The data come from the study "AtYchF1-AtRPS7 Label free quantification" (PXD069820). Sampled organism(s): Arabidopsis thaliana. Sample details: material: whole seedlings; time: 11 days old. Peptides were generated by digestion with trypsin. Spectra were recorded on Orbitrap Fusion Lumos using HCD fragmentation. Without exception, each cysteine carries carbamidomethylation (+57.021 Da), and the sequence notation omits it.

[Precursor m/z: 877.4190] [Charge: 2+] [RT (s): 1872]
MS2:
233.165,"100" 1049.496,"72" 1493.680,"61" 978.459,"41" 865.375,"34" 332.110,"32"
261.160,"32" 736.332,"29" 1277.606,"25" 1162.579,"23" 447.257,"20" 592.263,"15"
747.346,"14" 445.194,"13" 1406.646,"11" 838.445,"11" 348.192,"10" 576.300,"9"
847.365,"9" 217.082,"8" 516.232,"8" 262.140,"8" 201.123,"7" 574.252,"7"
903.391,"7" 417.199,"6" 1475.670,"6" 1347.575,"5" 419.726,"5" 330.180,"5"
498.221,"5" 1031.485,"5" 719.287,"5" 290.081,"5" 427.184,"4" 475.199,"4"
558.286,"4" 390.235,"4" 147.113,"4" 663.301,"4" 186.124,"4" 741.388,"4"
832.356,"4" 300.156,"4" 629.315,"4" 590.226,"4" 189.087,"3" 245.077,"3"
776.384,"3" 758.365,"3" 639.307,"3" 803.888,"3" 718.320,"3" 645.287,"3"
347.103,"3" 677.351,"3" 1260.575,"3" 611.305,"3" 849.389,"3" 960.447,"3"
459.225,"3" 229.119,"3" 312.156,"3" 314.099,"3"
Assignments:
233.165,a2
1049.496,y9
1493.680,y13
978.459,y8
865.375,y7
332.110,internal SED
261.160,b2
736.332,y6
1277.606,y11
1162.579,y10
447.257,y4
592.263,b5
747.346,y13(2+)
445.194,internal ISED
1406.646,y12
348.192,b3
576.300,y5
847.365,y7-H2O
217.082,internal SE
262.140,y2
201.123,internal IS
574.252,b5-H2O
1475.670,b13-NH3
330.180,b3-H2O
1031.485,y9-H2O
290.081,internal EC
475.199,internal CEGK
558.286,y5-H2O
390.235,y3
147.113,y1
186.124,internal GK
300.156,internal DIA
189.087,internal SE-CO
245.077,internal ED
776.384,b7
639.307,y11(2+)
803.888,y14(2+)
718.320,y6-H2O
347.103,internal CEG
1260.575,y11-NH3
960.447,y8-H2O
459.225,b4-H2O
229.119,internal DI
314.099,internal SED-H2O
Assignment: FISEDIALECEGKDK, 0.99
Mods: only the fixed ones | Theoretical neutral mass: 1752.8240 Da | Precursor error: -0.3 ppm | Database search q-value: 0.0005 | Protein match: Photosystem I reaction center subunit N, chloroplastic (PSAN, P49107) | Organism: Arabidopsis thaliana